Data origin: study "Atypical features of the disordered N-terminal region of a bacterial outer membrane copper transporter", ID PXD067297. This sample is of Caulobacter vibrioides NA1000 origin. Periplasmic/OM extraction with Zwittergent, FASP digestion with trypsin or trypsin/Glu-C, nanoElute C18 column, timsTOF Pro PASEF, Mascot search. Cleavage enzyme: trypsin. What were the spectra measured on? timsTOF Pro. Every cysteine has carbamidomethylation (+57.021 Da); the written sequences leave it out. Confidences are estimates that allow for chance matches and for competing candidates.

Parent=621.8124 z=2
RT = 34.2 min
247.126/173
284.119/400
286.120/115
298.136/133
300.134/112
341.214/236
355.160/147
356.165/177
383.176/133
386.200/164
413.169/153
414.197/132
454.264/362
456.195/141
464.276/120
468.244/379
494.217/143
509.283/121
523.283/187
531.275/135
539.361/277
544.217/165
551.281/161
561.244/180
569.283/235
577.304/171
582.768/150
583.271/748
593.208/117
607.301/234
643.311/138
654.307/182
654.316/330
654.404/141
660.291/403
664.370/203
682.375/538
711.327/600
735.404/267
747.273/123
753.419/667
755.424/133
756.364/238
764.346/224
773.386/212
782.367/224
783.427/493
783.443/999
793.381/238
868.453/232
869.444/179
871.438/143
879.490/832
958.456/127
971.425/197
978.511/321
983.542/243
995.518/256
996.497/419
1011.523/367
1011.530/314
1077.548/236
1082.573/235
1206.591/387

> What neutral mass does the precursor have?
1241.610 Da, found by subtracting 1.00728 from the m/z and multiplying the difference by 2.

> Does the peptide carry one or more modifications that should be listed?
No, nothing to report.

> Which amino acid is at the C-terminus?
E, glutamate.

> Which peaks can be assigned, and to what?
247.13 (y2), 561.24 (y5), 454.26 (b5), 569.28 (b6), 682.38 (b7), 753.42 (b8), 868.45 (b9), 996.50 (b10), 544.22 (y5-NH3), 551.28 (b6-H2O), 664.37 (b7-H2O), 735.40 (b8-H2O), 1077.55 (b11-H2O), 355.16 (internal APAD), 414.20 (internal ADQV), 468.24 (internal PADLA), 583.27 (internal PADLAD)

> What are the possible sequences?
* LTAPADLADQVE: confident, 99%

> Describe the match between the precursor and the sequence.
Theory gives m/z 621.8142; the error is then -3.0 ppm.

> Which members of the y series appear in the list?
y2 and y5.

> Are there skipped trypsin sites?
The peptide contains none.

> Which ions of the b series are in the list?
b5, b6, b7, b8, b9 and b10.